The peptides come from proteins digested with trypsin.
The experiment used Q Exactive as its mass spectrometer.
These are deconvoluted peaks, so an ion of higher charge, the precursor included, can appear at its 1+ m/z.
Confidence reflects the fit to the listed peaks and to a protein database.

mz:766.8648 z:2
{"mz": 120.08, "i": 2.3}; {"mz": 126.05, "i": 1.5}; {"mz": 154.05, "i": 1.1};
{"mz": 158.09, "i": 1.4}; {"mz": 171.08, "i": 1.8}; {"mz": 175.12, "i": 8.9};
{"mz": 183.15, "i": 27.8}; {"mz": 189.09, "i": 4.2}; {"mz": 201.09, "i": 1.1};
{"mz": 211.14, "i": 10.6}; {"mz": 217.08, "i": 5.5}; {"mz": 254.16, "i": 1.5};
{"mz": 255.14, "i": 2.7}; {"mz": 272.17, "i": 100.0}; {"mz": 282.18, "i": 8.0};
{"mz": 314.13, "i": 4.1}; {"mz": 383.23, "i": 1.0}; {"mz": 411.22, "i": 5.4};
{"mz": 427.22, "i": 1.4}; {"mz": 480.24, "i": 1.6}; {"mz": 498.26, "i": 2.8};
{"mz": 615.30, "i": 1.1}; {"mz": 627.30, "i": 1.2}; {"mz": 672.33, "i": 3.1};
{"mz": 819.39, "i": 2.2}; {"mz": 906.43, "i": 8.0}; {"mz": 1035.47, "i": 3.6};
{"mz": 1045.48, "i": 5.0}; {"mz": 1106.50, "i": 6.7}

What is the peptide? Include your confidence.
1. SEPIAESFGDLDPR (confidence 99%)

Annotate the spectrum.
[(120.08, "imm. F"), (158.09, "y1-NH3"), (175.12, "y1"), (183.15, "internal PI-CO"), (189.09, "a2"), (201.09, "internal AE"), (211.14, "internal PI"), (217.08, "b2"), (254.16, "y2-H2O"), (255.14, "y2-NH3"), (272.17, "y2"), (282.18, "internal PIA"), (314.13, "b3"), (411.22, "internal EPIA"), (427.22, "b4"), (480.24, "b5-H2O"), (498.26, "b5"), (615.30, "y5"), (627.30, "b6"), (672.33, "y6"), (819.39, "y7"), (906.43, "y8"), (1035.47, "y9"), (1106.50, "y10")]

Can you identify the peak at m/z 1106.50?
m/z 1106.50 represents y10, namely the last 10 residues (AESFGDLDPR), charge 1+.